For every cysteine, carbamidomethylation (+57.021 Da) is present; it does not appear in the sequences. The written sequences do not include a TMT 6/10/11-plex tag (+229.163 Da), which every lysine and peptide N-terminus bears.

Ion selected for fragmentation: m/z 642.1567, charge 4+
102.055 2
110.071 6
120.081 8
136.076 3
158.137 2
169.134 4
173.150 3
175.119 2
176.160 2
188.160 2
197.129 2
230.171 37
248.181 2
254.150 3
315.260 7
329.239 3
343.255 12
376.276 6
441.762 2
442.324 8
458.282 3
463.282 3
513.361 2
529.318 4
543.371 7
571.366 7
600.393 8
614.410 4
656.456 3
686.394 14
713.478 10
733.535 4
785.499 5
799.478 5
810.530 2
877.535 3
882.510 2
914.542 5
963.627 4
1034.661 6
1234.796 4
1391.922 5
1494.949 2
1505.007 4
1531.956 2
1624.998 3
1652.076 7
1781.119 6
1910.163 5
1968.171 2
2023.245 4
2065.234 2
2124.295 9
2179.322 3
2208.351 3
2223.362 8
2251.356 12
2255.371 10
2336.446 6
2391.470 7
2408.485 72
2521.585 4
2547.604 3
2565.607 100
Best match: LVTLEEFLKATEKK
Certainty: 99%
Modifications: only the fixed ones
Elemental formula: C108[13C]16H209N21[15N]4O31
Mass error: +0.5 ppm
From protein: Nucleobindin-2 (NUCB2, P80303)
Neutral mass: 2564.598 Da
Interpreted peaks: {"precursor": 2565.607, "intact tag": 230.171, "b1": 343.255, "y12": 2124.295, "b2": 442.324, "imm F": 120.081, "y13": 2223.362, "y8": 1652.076, "b3": 543.371, "a1": 315.260, "y1": 376.276, "y5": 1034.661, "y9": 1781.119, "b6": 914.542, "y6": 1391.922, "b5": 785.499, "y10": 1910.163, "y7": 1505.007, "y11": 2023.245, "y4": 963.627, "y2": 733.535, "b4": 656.456, "imm E": 102.055, "b9": 1531.956}

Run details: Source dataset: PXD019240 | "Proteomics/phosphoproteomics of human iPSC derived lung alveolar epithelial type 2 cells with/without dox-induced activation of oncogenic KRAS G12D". This one is from Homo sapiens. Sample conditions: strain: iPSC line with NKX2-1 GFP and SFTPC tdTomato reporters; material: iPSC-derived alveolar epithelial type 2 cells; genotype: doxycycline-inducible KRAS G12D in AAVS1; extract: whole proteome; tmt mix: doxycycline vs vehicle. Digestion protease: trypsin. Instrument of acquisition: Q Exactive HF-X. Note that fragments of known charge are reported as if singly charged.